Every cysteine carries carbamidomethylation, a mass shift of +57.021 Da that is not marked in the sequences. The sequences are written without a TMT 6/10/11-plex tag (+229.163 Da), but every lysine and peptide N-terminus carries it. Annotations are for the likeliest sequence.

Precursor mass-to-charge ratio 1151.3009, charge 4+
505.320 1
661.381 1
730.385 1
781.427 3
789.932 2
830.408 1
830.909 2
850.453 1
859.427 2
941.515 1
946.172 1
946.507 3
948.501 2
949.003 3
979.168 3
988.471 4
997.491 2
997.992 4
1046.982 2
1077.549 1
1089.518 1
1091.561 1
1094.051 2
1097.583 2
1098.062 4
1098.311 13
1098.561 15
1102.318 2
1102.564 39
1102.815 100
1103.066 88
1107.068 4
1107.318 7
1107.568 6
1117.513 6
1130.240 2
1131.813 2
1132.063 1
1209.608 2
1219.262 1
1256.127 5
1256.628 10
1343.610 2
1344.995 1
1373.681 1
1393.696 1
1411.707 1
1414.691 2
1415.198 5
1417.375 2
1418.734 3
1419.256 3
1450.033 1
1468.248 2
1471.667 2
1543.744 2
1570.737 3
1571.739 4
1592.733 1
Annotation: [(505.320, "y2+"), (781.427, "y4+"), (730.385, "b4+"), (859.427, "b5+"), (988.471, "b6+"), (1117.513, "b7+"), (1343.610, "b9+"), (1471.667, "b10+"), (1570.737, "b11+"), (1077.549, "b14++"), (1256.127, "b17++"), (850.453, "y5-H3PO4+"), (661.381, "y7-H3PO4++"), (789.932, "y9-H3PO4++"), (830.408, "y9-NH3++"), (997.491, "y12-H3PO4++"), (1414.691, "b20-H3PO4++"), (1089.518, "a7+"), (830.909, "y9-NH3++ isotope"), (997.992, "y12-H3PO4++ isotope"), (1256.628, "b17++ isotope"), (1415.198, "b20-H3PO4++ isotope"), (1571.739, "b11+ isotope")]
Peptide: IEEEEEEPEQVPKEEIDYAT[+79.9663]QENKS[+79.9663]FEEK, leaning or IEEEEEEPEQVPKEEIDY[+79.9663]ATQENKS[+79.9663]FEEK, doubtful
The fragments leave the site open.
From protein: Glideosome-associated protein 45 (GAP45, Q8I5I8)

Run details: Derived from Plasmodium falciparum 3D7. Sample conditions: strain: 3D7 DiCre PP7-HA:loxP; material: schizonts (saponin-lysed parasite pellet); medium: RPMI 1640 with Albumax II in human erythrocytes; extract: SMOAC phosphopeptide enrichment, basic reversed-phase fractionation; tmt channels: vehicle (DMSO) vs rapamycin-induced PP7 disruption, 5 each; fraction: fraction 4. The peptides result from digestion with trypsin. Peptides were fragmented with CID and the spectra were recorded on Orbitrap Eclipse.